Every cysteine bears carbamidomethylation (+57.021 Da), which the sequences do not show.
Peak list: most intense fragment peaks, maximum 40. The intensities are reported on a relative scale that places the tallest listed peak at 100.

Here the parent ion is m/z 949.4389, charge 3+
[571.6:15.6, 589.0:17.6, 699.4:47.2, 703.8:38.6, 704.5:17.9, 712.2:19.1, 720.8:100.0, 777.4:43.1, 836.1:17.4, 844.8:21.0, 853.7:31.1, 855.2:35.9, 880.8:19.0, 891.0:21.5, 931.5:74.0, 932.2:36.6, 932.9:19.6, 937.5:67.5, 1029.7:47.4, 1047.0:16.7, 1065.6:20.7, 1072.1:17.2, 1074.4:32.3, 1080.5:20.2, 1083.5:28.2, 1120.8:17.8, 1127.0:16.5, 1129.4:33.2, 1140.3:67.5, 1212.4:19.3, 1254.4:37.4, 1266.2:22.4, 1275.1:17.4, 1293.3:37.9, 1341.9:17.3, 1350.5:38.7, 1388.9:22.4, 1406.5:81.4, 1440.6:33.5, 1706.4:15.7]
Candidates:
1) TSSEALDTCNTIIWNGPMGVFEFEK, probability 90%
Modifications: only the fixed ones
Chemical formula: C125H188N30O42S2
Calculated mass: 2845.2939 Da
Mass error: +0.3 ppm
Cleavages seen: 11 of 24
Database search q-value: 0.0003
Protein: Phosphoglycerate kinase (Os02g0169300, B9EZR6)
Organism: Oryza sativa
Precursor neutral mass: 2845.295 Da
Order taken from the database: T1-L6, T8-I12, P17-M18, G19-V20, F21-E22, F23-E24
Peak identities: 699.4 -> y5 | 855.2 -> y7 | 1083.5 -> y9 | 1140.3 -> y10 | 1254.4 -> y11 | 1440.6 -> y12 | 720.8 -> y12++ | 777.4 -> y13++ | 1072.1 -> y18++ | 1129.4 -> y19++ | 589.0 -> b6 | 1293.3 -> b12 | 1406.5 -> b13 | 703.8 -> b13++ | 1706.4 -> b15 | 853.7 -> b15++ | 1074.4 -> b20++ | 1212.4 -> b22++ | 1350.5 -> b24++ | 844.8 -> b15-H2O++ | 1065.6 -> b20-H2O++ | 712.2 -> y12-NH3++ or y12-H2O++ | 1120.8 -> y19-H2O++ or y19-NH3++

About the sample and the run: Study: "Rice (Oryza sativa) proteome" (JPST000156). Material from Oryza sativa was analysed. Sample conditions: material: undifferentiated cultured cells; extract: tryptic digest; fraction: IEF fraction 1. Proteolysis: trypsin. Run on LTQ Orbitrap. Fragment tolerance: 0.5 m/z.